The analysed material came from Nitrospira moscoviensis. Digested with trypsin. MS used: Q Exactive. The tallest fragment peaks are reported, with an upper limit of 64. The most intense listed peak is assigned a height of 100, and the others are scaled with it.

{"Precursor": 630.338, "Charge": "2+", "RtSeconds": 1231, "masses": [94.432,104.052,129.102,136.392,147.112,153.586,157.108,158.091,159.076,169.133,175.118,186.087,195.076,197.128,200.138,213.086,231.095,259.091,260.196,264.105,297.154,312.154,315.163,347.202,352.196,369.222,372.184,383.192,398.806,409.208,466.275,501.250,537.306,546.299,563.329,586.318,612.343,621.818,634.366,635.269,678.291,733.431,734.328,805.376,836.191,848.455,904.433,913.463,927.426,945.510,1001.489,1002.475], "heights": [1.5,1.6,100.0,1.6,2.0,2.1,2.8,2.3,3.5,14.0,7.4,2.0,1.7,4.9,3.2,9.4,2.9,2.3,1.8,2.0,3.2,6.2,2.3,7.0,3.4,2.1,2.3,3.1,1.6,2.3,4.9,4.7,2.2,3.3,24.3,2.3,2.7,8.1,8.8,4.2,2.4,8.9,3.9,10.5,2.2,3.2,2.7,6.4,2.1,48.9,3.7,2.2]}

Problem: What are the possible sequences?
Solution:
1. DAKPDVAPPPPR, 0.99

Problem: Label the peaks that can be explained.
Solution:
157.108	y1-H2O
158.091	y1-NH3
159.076	a2
175.118	y1
297.154	b3-H2O
312.154	int. PDV
315.163	b3
352.196	y3-NH3
369.222	y3
383.192	int. PDVA
466.275	y4
537.306	y10 2+
546.299	y5-NH3
563.329	y5
621.818	p-NH3 2+
634.366	y6
733.431	y7
848.455	y8
945.510	y9

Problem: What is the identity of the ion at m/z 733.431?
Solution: The ion observed at m/z 733.431 is y7. It represents the last 7 residues (VAPPPPR), charge 1+.

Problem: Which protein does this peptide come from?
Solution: Ferredoxin-type protein NapG (napG, A0A0K2GGD4), residues 32 to 43.

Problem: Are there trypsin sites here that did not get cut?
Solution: No missed cleavages.

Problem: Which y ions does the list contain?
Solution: y1, y3, y4, y5, y6, y7, y8, y9 and y10.